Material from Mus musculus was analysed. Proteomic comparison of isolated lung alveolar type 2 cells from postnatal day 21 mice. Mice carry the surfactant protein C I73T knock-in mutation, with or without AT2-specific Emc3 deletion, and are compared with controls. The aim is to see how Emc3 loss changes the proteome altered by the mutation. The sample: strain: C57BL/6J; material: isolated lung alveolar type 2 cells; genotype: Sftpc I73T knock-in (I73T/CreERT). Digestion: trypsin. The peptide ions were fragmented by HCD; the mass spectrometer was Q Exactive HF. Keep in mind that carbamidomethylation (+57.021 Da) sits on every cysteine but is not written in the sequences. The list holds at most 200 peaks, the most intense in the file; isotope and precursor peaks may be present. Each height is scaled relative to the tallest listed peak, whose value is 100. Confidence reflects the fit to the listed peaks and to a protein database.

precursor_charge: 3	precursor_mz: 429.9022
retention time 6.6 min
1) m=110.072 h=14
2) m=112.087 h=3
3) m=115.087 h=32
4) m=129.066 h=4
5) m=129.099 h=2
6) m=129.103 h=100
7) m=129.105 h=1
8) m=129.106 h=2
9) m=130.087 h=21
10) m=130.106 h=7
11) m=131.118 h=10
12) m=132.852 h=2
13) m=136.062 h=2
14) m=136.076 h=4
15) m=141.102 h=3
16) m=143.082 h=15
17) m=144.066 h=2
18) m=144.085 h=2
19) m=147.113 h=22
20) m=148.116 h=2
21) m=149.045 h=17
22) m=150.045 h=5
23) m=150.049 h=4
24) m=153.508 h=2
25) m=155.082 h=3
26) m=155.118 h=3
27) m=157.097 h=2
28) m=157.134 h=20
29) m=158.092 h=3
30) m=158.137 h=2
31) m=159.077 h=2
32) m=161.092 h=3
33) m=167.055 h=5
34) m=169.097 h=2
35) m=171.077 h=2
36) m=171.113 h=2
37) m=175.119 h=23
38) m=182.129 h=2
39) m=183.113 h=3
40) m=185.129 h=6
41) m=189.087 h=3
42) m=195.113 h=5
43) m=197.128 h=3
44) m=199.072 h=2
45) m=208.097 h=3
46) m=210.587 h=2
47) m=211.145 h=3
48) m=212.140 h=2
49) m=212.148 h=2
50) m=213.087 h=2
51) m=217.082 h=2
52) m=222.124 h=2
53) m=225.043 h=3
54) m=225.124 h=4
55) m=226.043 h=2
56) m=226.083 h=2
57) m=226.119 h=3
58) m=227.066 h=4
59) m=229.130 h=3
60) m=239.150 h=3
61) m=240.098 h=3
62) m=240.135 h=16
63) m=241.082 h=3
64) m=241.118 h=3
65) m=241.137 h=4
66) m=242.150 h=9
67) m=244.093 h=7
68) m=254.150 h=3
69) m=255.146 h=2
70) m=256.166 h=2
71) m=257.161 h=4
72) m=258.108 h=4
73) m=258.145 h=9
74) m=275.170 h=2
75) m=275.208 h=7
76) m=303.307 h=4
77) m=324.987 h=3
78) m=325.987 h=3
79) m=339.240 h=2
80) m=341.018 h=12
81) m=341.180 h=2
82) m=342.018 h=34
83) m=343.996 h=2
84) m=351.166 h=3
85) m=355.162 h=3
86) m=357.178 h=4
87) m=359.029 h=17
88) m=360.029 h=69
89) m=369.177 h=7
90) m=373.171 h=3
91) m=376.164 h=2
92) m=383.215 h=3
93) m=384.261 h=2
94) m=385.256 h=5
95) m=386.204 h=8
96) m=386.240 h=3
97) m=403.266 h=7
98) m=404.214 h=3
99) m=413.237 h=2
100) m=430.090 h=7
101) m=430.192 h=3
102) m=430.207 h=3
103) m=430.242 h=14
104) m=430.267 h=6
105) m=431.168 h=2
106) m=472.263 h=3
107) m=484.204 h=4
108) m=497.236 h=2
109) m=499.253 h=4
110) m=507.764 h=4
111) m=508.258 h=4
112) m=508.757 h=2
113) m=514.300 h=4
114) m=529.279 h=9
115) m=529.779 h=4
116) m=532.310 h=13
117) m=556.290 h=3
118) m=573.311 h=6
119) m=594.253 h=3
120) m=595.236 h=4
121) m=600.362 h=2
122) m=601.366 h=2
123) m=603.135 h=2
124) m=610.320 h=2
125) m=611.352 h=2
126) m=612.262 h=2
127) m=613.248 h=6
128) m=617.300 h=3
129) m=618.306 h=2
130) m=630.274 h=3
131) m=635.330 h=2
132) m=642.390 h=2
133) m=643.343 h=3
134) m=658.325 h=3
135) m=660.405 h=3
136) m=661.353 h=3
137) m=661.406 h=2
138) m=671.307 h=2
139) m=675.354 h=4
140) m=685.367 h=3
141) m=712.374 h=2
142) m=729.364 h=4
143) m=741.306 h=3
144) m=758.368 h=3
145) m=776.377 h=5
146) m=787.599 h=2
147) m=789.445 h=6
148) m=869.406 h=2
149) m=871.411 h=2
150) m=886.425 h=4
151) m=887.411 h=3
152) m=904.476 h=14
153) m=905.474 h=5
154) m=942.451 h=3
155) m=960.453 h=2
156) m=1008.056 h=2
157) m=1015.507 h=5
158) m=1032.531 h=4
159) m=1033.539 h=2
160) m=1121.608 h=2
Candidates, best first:
1. AALQDEKEQKK (confidence 99%)
Mods: none
Molecular formula: C54H94N16O20
Theoretical neutral mass: 1286.6830 Da
Precursor error: +1.4 ppm
Matched intensity: 35%
Cleavages seen: 9 of 10
Taxon: Mus musculus
Neutral mass: 1286.685 Da
Stretches of unproven order: none
Assigned peaks: 115.09 -> a(2), 129.10 -> y(1)-H2O, 130.09 -> y(1)-NH3, 143.08 -> b(2), 144.09 -> b(2) isotope, 147.11 -> y(1), 148.12 -> y(1) isotope, 256.17 -> b(3), 258.15 -> y(4)-NH3^2+, 275.21 -> y(2), 355.16 -> int. DEK-H2O, 357.18 -> int. LQD, 373.17 -> int. DEK, 385.26 -> y(3)-H2O, 386.20 -> int. KEQ, 386.24 -> y(3)-NH3, 403.27 -> y(3), 499.25 -> b(5), 507.76 -> y(8)-H2O^2+, 508.26 -> y(8)-NH3^2+, 508.76 -> y(8)-NH3^2+ isotope, 514.30 -> y(4)-H2O, 532.31 -> y(4), 573.31 -> y(9)^2+, 642.39 -> y(5)-H2O, 660.41 -> y(5), 661.41 -> y(5) isotope, 789.45 -> y(6), 904.48 -> y(7), 905.47 -> y(7) isotope, 1015.51 -> y(8)-NH3, 1032.53 -> y(8), 1033.54 -> y(8) isotope